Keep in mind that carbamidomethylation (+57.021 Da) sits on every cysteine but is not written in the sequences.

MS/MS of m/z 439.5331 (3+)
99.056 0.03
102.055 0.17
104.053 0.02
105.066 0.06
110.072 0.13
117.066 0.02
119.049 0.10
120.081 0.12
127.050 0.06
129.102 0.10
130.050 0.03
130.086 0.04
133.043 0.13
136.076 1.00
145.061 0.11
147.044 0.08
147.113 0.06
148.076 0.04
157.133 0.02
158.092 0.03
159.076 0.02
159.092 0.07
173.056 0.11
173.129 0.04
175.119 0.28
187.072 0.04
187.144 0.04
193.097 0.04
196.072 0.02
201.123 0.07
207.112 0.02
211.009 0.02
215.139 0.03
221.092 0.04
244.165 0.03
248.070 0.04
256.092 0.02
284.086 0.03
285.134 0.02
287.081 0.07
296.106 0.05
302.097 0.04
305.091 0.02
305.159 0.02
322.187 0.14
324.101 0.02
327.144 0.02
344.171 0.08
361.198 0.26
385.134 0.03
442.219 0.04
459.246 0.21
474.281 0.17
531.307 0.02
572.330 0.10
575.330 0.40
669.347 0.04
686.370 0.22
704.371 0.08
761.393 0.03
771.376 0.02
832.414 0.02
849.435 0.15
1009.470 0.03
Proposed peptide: YGSCYNIHFR
Match probability: 99%
Alternative assignments: none in contention
Modified residues: only the fixed ones
Matched intensity: 56%
Backbone bonds with an ion: 8 of 9
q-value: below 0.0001
Species: Ovis aries
Measured neutral mass: 1315.577 Da
Order not fixed by the main ion series: Y1-G2
Peak labels: 110.072 -> imm H; 117.066 -> internal GS-CO; 120.081 -> imm F; 127.050 -> internal GS-H2O; 133.043 -> imm C(cam); 136.076 -> imm Y; 145.061 -> internal GS; 158.092 -> y1-NH3; 175.119 -> y1; 193.097 -> a2; 221.092 -> b2; 248.070 -> internal SC; 285.134 -> internal HF; 287.081 -> internal GSC-H2O; 296.106 -> internal CY-CO; 305.091 -> internal GSC; 305.159 -> y2-NH3; 322.187 -> y2; 324.101 -> internal CY; 442.219 -> y3-NH3; 459.246 -> y3; 572.330 -> y4; 669.347 -> y5-NH3; 686.370 -> y5; 832.414 -> y6-NH3; 849.435 -> y6; 1009.470 -> y7

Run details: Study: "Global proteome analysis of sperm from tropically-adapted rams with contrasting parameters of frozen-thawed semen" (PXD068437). This sample is of Ovis aries origin. Conditions of this sample: strain: hair sheep. Digestion protease: trypsin. Data acquired on Q Exactive Plus.